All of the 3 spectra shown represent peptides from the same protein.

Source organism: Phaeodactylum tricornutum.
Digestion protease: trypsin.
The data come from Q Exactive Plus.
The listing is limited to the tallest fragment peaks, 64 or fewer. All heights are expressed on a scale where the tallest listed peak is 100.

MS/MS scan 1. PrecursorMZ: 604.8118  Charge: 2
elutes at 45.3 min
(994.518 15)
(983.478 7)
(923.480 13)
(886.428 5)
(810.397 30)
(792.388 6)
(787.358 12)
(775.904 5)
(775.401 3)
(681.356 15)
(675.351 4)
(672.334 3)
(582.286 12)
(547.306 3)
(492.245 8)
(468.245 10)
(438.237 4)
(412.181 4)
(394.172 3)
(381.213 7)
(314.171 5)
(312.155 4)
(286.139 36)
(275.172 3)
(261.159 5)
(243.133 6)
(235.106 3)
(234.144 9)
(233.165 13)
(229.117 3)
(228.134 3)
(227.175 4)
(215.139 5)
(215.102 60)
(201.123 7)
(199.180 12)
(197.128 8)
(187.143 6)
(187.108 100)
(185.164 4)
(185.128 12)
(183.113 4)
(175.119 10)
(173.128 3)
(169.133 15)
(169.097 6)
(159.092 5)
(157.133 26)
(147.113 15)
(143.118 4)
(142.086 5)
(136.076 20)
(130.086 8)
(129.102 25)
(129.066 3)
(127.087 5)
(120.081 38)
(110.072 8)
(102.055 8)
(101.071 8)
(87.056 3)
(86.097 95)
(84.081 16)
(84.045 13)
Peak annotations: y1 +K = 147.113 | y2 +S = 234.144 | y3 +F = 381.213 | y4 +S = 468.245 | y5 +N = 582.286 | y6 +V = 681.356 | y7 +E = 810.397 | y8 +I = 923.480 | y9 +A = 994.518 | b2 +DV = 215.102 | b3 +A = 286.139 | y1-H2O = 129.102 | y1-NH3 = 130.086 | y7-H2O = 792.388 | a2 = 187.108 | int. AI-CO = 157.133 | int. AI = 185.128 | int. EV-CO = 201.123 | int. IE-CO = 215.139 | int. EV = 229.117 | int. SF = 235.106 | int. IE = 243.133 | int. AIE = 314.171 | imm. E-H2O = 84.045 | imm. K-NH3 = 84.081 | imm. L/I = 86.097 | imm. N = 87.056 | imm. E = 102.055 | imm. F = 120.081
Rank 1: DVAIEVNSFSK
Confidence: 99%
Other contenders: none

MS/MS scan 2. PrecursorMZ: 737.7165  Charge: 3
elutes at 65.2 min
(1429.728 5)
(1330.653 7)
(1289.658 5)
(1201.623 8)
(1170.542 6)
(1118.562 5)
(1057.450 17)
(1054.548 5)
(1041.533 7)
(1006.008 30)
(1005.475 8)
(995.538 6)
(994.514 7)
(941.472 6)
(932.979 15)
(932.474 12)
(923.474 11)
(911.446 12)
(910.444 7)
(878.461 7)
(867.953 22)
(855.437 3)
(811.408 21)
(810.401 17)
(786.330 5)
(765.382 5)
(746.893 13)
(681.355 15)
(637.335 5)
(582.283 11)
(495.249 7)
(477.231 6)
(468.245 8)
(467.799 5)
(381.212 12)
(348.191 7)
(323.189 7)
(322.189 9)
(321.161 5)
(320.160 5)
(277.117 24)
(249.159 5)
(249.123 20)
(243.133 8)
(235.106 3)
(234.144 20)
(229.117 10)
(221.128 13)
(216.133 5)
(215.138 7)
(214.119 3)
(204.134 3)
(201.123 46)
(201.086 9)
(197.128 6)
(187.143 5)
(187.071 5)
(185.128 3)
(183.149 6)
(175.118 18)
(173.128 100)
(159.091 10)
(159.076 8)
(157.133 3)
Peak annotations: y2 +SK = 234.144 | y3 +F = 381.212 | y4 +S = 468.245 | y5 +N = 582.283 | y6 +V = 681.355 | y7 +E = 810.401 | y8 +I = 923.474 | y9 +A = 994.514 | y14++ = 746.893 | y15++ +E = 811.408 | y16++ +I = 867.953 | y17++ +E = 932.474 | y18++ +F = 1006.008 | b2 +SI = 201.123 | b3 +F = 348.191 | b4 +E = 477.231 | y2-H2O = 216.133 | a2 = 173.128 | int. AI-CO = 157.133 | int. EG-CO = 159.076 | int. AI = 185.128 | int. EG = 187.071 | int. VN = 214.119 | int. EI-CO = 215.138 | int. EV = 229.117 | int. SF = 235.106 | int. EI = 243.133 | int. FE-CO = 249.123 | int. FE = 277.117 | y17++ M+1 = 932.979
Rank 1: SIFEIEGARDVAIEVNSFSK
Confidence: 99%
Other contenders: none

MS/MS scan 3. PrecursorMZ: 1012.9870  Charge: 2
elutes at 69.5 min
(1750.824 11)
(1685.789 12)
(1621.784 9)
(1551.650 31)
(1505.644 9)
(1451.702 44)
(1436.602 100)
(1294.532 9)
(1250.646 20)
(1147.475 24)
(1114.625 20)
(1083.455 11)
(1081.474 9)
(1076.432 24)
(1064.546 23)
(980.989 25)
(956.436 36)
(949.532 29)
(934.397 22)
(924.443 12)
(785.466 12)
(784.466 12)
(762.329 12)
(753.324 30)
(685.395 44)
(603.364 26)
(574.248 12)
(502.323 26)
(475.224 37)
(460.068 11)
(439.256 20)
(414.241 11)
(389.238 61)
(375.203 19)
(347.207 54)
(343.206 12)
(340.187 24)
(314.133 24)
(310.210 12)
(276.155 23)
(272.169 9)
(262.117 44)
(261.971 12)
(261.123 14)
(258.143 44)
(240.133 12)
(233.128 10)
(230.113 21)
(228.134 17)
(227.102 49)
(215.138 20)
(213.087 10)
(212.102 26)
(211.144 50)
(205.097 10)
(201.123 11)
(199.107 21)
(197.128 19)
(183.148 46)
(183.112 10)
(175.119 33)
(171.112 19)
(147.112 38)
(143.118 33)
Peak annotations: y1 +K = 147.112 | y2 +E = 276.155 | y3 +L = 389.238 | y4 +I = 502.323 | y5 +T = 603.364 | y8 +AFQ = 949.532 | y9 +D = 1064.546 | y10 +W = 1250.646 | y13 +GGS = 1451.702 | y15 +SM[+15.9949] = 1685.789 | y17++ +PE = 956.436 | b2 +LP = 211.144 | b3 +E = 340.187 | b5 +SM[+15.9949] = 574.248 | b10 = 1076.432 | b11 +A = 1147.475 | b12 +F = 1294.532 | y2-H2O = 258.143 | y15-CH4SO = 1621.784 | y16-CH4SO = 1750.824 | y17-CH4SO++ = 924.443 | b14-H2O = 1505.644 | a2 = 183.148 | prec-CH4SO++ = 980.989 | int. PES = 314.133
Rank 1: LPESM[+15.9949]GGSWDAFQTILEK
Confidence: 99%
Other contenders: none

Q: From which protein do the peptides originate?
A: Aminotransferase class I/classII large domain-containing protein (PHATRDRAFT_22909, B7G959).

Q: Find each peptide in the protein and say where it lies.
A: SIFEIEGARDVAIEVNSFSK (266-285), DVAIEVNSFSK (275-285), LPESMGGSWDAFQTILEK (384-401).

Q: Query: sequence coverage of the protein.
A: 38 of 443 amino acid residues (9%).